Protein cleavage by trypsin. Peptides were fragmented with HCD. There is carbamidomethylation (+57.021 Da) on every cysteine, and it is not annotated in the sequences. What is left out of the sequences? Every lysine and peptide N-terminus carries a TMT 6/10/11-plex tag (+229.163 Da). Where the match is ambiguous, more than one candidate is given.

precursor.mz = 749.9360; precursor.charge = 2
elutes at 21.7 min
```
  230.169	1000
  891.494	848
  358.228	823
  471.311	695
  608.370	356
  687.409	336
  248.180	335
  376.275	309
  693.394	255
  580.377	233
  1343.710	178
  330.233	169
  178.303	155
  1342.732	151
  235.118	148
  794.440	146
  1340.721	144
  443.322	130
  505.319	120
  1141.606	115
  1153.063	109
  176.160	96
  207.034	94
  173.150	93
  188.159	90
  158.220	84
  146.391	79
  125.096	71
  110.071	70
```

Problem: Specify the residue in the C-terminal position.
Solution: That is lysine (K).

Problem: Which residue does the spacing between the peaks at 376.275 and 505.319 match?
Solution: Gap: 129.044 | Match: glutamate (E) | Residue mass: 129.043

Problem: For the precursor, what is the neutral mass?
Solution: In daltons, 1497.857, from (m/z − 1.00728) × 2.

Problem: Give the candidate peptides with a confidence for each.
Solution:
1) QLHPTSTEK, 0.99

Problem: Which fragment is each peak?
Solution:
m/z 110.071: immonium H
m/z 230.169: cleaved tag
m/z 235.118: internal HP
m/z 330.233: a1
m/z 358.228: b1
m/z 376.275: y1
m/z 471.311: b2
m/z 505.319: y2
m/z 580.377: a3
m/z 608.370: b3
m/z 687.409: b4-H2O
m/z 693.394: y4
m/z 794.440: y5
m/z 891.494: y6

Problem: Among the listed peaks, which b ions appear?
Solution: b1, b2 and b3.

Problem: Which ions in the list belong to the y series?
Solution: y1, y2, y4, y5 and y6.

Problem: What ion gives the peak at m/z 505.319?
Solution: It is y2 at m/z 505.319: the last 2 residues (EK), charge 1+.

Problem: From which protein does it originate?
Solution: Phospholipid-transporting ATPase IF (Atp11b, Q6DFW5, Mus musculus), residues 1095 to 1103.